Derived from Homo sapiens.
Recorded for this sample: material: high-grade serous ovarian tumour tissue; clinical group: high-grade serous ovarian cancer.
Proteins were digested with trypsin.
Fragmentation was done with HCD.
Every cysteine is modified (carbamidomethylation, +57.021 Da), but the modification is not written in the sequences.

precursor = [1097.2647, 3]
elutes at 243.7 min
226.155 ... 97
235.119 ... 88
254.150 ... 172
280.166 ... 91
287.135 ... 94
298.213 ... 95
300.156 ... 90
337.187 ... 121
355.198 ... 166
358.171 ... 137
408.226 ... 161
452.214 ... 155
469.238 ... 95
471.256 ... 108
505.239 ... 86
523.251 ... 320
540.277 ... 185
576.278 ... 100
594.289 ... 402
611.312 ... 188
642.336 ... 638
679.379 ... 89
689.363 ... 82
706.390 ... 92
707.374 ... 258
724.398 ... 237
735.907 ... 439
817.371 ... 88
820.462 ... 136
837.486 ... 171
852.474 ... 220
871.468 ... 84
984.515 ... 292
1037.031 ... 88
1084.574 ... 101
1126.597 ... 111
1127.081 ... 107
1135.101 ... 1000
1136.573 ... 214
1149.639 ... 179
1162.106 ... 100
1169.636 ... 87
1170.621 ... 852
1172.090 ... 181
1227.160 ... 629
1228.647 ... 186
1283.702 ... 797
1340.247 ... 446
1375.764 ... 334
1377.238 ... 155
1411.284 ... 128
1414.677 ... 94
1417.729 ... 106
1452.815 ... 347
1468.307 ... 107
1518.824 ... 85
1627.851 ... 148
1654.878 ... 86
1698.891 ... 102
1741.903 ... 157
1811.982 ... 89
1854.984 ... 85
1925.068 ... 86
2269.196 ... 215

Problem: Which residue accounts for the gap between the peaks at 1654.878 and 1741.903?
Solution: Difference 87.025, in line with serine (S) (residue mass 87.032).

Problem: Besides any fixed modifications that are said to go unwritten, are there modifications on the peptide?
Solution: No modification to report.

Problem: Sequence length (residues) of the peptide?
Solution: 31 residues long.

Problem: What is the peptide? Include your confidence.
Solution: GPVTNAAILLAPVSMLSSDFRPSLPLPHFNK 99%

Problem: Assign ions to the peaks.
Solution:
* 226.155 = a3
* 235.119 = PH internal
* 254.150 = b3
* 287.135 = TNA internal
* 298.213 = AIL internal
* 337.187 = b4-H2O
* 355.198 = b4
* 358.171 = TNAA internal
* 408.226 = y3
* 452.214 = b5-NH3
* 469.238 = b5
* 523.251 = b6-NH3
* 540.277 = b6
* 594.289 = b7-NH3
* 611.312 = b7
* 642.336 = y5
* 706.390 = b8-H2O
* 707.374 = b8-NH3
* 724.398 = b8
* 820.462 = b9-NH3
* 837.486 = b9
* 852.474 = y7
* 871.468 = y15^2+
* 984.515 = y17-H2O^2+
* 1037.031 = y18^2+
* 1126.597 = y20-NH3^2+
* 1135.101 = y20^2+
* 1149.639 = y10
* 1162.106 = y21-NH3^2+
* 1170.621 = y21^2+
* 1227.160 = y22^2+
* 1283.702 = y23^2+
* 1340.247 = y24^2+
* 1375.764 = y25^2+
* 1411.284 = y26^2+
* 1452.815 = y12
* 1468.307 = y27^2+
* 1518.824 = y28^2+
* 1654.878 = y14
* 1741.903 = y15
* 1854.984 = y16
* 2269.196 = y20

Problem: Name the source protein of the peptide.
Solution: WD repeat-containing protein 18 (WDR18, Q9BV38), residues 311 to 341.

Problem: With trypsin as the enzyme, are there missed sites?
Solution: None.

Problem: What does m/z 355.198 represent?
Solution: mz=355.198; ion=b4; description=the first 4 residues (GPVT), charge 1+

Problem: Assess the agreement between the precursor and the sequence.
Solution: A theoretical m/z of 1097.2637 puts the error at +0.9 ppm.